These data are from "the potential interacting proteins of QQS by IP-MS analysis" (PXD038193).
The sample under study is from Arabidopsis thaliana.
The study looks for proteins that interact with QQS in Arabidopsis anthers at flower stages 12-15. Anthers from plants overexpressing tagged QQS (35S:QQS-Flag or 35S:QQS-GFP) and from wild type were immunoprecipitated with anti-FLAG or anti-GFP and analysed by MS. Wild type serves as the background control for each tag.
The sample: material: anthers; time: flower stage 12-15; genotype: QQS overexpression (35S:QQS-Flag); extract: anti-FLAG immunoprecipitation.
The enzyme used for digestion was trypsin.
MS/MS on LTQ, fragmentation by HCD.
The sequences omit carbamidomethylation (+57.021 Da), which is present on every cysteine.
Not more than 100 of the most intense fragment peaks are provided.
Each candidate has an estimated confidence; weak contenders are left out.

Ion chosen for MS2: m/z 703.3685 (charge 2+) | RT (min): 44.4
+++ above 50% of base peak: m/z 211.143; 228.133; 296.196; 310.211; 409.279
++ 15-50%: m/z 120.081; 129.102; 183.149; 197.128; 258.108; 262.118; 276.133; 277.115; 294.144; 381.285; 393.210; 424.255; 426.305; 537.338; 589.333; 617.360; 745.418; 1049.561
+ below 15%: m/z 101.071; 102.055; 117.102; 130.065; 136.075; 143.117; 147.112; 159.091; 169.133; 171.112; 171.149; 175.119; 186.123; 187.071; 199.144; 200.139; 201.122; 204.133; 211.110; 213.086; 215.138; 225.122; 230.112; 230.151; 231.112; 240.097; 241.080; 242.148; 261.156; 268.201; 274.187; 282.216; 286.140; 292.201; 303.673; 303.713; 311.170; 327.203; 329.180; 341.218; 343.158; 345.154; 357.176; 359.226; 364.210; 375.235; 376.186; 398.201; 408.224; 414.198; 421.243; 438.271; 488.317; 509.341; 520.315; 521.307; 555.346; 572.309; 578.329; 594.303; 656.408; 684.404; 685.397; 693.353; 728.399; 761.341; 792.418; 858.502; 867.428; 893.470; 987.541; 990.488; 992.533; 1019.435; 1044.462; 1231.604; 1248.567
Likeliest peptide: ADAVGVTVDGLFNK (highly likely, 90%)
Modified residues: none; Molecular formula: C62H100N16O21; Intensity explained: 14%; Bonds covered: 12 of 13; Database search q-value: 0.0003; Residues whose order the peaks leave open: A1-D2
Peaks accounted for: 147.112 y1, 261.156 y2, 408.224 y3, 521.307 y4, 578.329 y5, 693.353 y6, 792.418 y7, 893.470 y8, 992.533 y9, 1049.561 y10, 187.071 b2, 258.108 b3, 357.176 b4, 414.198 b5, 129.102 y1-H2O, 240.097 b3-H2O, 867.428 b10-H2O, 230.112 a3, 329.180 a4, 120.081 immonium F
Likely also present: TKPSVNFTDEEIQELTVR/3 at m/z 702.70, with 175.119 y1, 230.151 b2, 274.187 y2, 327.203 b3, 375.235 y3, 488.317 y4, 617.360 y5, 745.418 y6, 858.502 y7, 987.541 y8, 990.488 b9, 1248.567 b11